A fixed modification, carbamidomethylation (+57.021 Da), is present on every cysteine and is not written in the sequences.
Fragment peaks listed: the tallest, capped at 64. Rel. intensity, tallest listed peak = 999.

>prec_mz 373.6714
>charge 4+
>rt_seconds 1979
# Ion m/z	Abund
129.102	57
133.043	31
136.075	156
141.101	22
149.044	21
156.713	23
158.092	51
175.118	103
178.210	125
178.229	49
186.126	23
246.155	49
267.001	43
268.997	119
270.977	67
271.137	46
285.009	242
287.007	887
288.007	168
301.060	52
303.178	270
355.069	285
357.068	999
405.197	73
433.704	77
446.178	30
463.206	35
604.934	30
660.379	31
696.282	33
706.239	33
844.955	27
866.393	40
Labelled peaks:
175.118: y1
246.155: y2
303.178: y3
463.206: y4
866.393: b6
433.704: b6^2+
158.092: y1-NH3
446.178: y4-NH3
133.043: immonium C(cam)
136.075: immonium Y
Potential peptides:
1. LK(gg)EHEDYCGAR: 99%
Mass error: -0.5 ppm
Explained intensity: 20%
Protein: TRAF-type zinc finger domain-containing protein 1 (TRAFD1, O14545)
Residues: 102-112
Organism: Homo sapiens
Observed mass: 1490.656 Da
Order taken from the database: L1-D6

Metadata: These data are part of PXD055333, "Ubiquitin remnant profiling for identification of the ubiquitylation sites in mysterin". The sample was sourced from Homo sapiens. Cleaved with trypsin. Mass spectrometer Orbitrap Fusion Lumos, fragmentation HCD.